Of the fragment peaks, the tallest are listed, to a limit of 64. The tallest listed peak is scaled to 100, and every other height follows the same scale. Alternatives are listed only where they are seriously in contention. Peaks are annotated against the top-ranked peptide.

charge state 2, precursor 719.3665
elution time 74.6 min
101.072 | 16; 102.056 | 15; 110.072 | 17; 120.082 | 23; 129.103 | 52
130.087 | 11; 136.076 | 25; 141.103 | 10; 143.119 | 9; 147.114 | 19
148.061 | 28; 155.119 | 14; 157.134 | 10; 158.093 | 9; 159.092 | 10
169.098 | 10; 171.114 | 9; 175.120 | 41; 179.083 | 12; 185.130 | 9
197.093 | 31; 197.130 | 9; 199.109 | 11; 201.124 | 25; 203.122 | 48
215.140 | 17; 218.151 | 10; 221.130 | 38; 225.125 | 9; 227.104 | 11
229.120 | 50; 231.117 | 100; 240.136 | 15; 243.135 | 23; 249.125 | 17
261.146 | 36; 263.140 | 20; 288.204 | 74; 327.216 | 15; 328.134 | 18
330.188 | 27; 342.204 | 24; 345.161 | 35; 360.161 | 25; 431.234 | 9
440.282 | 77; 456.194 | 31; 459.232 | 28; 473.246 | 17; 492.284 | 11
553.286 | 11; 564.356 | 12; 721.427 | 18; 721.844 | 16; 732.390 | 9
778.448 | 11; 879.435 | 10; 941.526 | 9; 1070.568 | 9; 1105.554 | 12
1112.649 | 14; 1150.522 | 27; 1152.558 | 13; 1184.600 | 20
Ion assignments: 175.120 is y1 +R | 288.204 is y2 +L | 229.120 is b2 +LD | 1150.522 is b9 | 158.093 is y1-17 | 201.124 is a2 | 136.076 is imm. Y
Top hit: LDRDVYC[+57.0215]LDLR
Probability correct: 90%
Close rivals: -
Modifications: carbamidomethylation on C7 | Molecular formula: C61H100N18O20S | Theoretical neutral mass: 1436.7082 Da | Explained intensity: 18% | Bonds covered: 3 of 10 | Order taken from the database: L1-D2, R3-D9

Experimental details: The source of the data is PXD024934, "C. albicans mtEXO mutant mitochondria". The sample derives from Candida albicans. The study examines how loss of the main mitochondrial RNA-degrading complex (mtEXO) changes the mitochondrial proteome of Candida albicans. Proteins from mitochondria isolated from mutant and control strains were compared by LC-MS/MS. Sample details: material: isolated mitochondria; extract: FASP trypsin digest. Digestion was done with trypsin. The mass spectrometer used was LTQ Orbitrap Elite, with HCD as the fragmentation method.